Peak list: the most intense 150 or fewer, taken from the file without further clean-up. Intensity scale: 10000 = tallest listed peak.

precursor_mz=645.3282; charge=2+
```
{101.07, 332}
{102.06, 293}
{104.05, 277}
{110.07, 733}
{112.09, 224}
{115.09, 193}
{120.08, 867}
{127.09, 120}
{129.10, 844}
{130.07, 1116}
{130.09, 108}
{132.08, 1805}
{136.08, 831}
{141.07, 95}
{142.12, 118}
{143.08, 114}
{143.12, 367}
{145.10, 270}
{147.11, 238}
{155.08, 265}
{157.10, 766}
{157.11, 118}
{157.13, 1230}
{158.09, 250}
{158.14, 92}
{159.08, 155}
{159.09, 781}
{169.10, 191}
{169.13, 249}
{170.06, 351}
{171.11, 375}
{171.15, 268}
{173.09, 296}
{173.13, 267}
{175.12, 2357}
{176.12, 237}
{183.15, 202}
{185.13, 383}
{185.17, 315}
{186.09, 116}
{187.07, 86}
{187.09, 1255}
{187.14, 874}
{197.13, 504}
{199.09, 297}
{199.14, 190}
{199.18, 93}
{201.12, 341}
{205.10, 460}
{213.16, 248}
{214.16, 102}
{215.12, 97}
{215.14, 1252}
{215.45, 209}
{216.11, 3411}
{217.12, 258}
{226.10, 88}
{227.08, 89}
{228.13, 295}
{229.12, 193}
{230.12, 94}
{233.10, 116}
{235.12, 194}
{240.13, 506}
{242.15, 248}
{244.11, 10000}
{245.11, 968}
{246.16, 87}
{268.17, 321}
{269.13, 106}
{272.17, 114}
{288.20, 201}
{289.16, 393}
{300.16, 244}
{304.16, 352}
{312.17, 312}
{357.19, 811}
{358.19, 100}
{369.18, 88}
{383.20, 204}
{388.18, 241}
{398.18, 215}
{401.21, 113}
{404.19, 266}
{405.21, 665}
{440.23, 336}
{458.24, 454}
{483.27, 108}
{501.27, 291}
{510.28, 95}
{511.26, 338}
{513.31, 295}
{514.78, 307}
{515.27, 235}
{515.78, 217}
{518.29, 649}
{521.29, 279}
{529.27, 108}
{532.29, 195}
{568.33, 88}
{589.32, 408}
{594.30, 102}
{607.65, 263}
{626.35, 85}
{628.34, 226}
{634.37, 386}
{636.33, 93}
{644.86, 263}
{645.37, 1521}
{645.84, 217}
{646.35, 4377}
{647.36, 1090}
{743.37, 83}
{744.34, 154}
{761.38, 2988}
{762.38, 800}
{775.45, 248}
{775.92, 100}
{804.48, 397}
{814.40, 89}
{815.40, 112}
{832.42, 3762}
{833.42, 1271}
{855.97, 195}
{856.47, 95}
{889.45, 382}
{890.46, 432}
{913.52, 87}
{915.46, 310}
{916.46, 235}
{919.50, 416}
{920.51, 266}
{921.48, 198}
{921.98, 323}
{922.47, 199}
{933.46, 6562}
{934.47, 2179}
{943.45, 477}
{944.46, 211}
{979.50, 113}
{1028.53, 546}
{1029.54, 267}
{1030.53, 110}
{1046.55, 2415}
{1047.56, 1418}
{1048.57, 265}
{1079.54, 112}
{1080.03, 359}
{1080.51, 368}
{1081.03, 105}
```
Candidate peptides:
* GWLTADGALTER, 99%
Elemental formula: C56H88N16O19
Calculated monoisotopic mass: 1288.6412 Da
Bond coverage: 9 of 11
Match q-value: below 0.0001
Protein match: Conserved hypothetical alanine-rich protein (FRAAL0034, Q0RUM2)
Taxon: Frankia alni
Fragment annotation:
mz,ion
102.06,imm. E
112.09,imm. R-NH3
145.10,internal TA-CO
155.08,internal TA-H2O
157.11,y1-H2O
157.13,internal AL-CO
158.09,y1-NH3
158.14,internal AL-CO+i
159.08,internal AD-CO
159.09,imm. W
173.09,internal TA
175.12,y1
176.12,y1+i
185.13,internal AL
187.07,internal AD
187.14,internal LT-CO
197.13,internal LT-H2O
215.14,internal LT
216.11,a2
217.12,a2+i
226.10,b2-H2O
244.11,b2
245.11,b2+i
304.16,y2
357.19,b3
388.18,y3-NH3
405.21,y3
440.23,b4-H2O
458.24,b4
501.27,y4-NH3
511.26,b5-H2O
514.78,y10-H2O(2+)
515.27,y10-H2O(2+)+i
515.78,y10-H2O(2+)+2i
518.29,y4
589.32,y5
628.34,y6-H2O
636.33,precursor-H2O(2+)
743.37,y7-H2O
761.38,y7
762.38,y7+i
832.42,y8
833.42,y8+i
915.46,y9-H2O
916.46,y9-H2O+i
933.46,y9
934.47,y9+i
1028.53,y10-H2O
1029.54,y10-H2O+i
1046.55,y10
Probably mixed in: AAVQDGILAFQR, 2+, precursor 644.85. Ions: b2 143.08, b3 242.15, y4 521.29, y5 634.37, y7 804.48, y8 919.50, y9 1047.56

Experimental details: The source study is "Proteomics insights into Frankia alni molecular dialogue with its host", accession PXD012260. Sample: Frankia alni ACN14a. The sample: strain: ACN14a. Digested with trypsin. Instrument used: Q Exactive.